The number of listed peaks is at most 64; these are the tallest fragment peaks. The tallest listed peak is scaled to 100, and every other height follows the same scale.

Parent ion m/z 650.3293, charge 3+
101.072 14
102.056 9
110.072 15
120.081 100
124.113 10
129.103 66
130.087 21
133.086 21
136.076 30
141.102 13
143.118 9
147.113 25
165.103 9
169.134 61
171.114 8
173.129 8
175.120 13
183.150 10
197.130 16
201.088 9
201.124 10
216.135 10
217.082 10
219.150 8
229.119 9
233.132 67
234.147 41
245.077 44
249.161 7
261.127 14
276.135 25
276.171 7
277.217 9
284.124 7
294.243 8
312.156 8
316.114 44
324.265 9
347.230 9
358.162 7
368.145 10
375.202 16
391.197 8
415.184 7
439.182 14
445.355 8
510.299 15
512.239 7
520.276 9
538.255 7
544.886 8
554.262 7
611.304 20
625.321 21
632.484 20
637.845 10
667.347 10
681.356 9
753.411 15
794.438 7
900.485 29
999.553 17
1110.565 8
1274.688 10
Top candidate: M[Oxidation]LDEAVFQVFKDYISK (near certain, 99%)
Elemental formula: C90H137N19O27S; Error: +0.4 ppm; Share of listed intensity explained: 60%; Bond coverage: 10 of 15; Protein: Neuron navigator 1 (NAV1, Q8NEY1); Protein positions: 1457-1472; Neutral mass: 1947.966 Da; Residues whose order the peaks leave open: M1-L2, D3-V6, F7-Q8
Annotation:
120.081: F immonium
233.132: a2
129.103: y1-H2O
316.114: internal DEA
234.147: y2
136.076: Y immonium
900.485: y7
147.113: y1
130.087: y1-NH3
625.321: y5
611.304: b6-CH4SO
999.553: y8
375.202: internal VFQ
197.130: b2-CH4SO
510.299: y4
753.411: y6
101.072: Q immonium
261.127: b2
637.845: y10(2+)
1274.688: y10
216.135: y2-H2O
347.230: y3
520.276: internal KDYI
102.056: E immonium
312.156: b3-CH4SO
391.197: internal FKD
415.184: internal DEAV
554.262: internal FKDY
512.239: b5-CH4SO
358.162: internal LDE

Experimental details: Sample: Homo sapiens. Experimental condition: strain: primary human umbilical vein endothelial cells (HUVEC); material: cells; extract: nuclear protein fraction; treatment: untreated control; method: Q Exactive, data-dependent label-free. The enzyme used for digestion was trypsin. Precursors were fragmented using HCD.